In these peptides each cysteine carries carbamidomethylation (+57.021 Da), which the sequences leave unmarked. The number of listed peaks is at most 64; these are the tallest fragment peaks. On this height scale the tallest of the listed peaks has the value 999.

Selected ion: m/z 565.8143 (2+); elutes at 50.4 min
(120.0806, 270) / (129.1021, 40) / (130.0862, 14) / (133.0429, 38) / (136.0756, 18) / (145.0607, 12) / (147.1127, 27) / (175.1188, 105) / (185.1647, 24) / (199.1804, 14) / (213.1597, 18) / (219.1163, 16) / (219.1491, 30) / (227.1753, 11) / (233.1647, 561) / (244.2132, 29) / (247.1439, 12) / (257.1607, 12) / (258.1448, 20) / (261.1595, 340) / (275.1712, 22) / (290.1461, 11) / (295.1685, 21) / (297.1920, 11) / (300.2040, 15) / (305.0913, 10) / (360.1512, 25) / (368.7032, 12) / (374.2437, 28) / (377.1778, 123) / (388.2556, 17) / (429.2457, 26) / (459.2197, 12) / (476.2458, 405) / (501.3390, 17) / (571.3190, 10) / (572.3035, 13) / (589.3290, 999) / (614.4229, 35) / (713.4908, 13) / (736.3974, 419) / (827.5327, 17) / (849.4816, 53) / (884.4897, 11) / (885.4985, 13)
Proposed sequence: FVLENVPAKN
Certainty: 50%
Identified fragments: F immonium = 120.0806, a2 = 219.1491, b2 = 247.1439, y2 = 261.1595, y4 = 429.2457, y8 = 884.4897

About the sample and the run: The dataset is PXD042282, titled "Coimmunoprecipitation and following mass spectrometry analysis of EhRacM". The sample material stems from Entamoeba histolytica HM-1:IMSS. Proteins were cut into peptides with trypsin. Mass spectrometer used: Orbitrap Fusion Lumos.